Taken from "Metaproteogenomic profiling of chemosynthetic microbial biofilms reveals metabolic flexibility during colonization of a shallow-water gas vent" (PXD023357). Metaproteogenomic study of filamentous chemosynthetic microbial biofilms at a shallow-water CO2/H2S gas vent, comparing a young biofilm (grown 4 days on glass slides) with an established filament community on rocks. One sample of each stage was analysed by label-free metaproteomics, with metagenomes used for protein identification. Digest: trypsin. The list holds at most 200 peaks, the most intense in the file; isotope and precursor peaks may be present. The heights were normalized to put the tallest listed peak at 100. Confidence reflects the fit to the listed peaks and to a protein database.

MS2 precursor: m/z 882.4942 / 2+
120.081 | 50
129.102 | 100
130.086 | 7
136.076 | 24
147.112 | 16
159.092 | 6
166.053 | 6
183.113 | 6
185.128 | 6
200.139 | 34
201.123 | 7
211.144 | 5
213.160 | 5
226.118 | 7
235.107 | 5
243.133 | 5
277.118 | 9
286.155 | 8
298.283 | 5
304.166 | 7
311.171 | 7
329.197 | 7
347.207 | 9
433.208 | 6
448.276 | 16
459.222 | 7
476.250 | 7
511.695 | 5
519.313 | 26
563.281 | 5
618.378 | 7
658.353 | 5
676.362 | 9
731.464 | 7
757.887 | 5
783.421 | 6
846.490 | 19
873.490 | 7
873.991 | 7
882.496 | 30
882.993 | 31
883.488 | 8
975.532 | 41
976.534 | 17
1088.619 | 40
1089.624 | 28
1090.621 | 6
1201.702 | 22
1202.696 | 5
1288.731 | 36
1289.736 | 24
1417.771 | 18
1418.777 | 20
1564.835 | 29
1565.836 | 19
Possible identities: unknown
Neutral mass: 1762.974 Da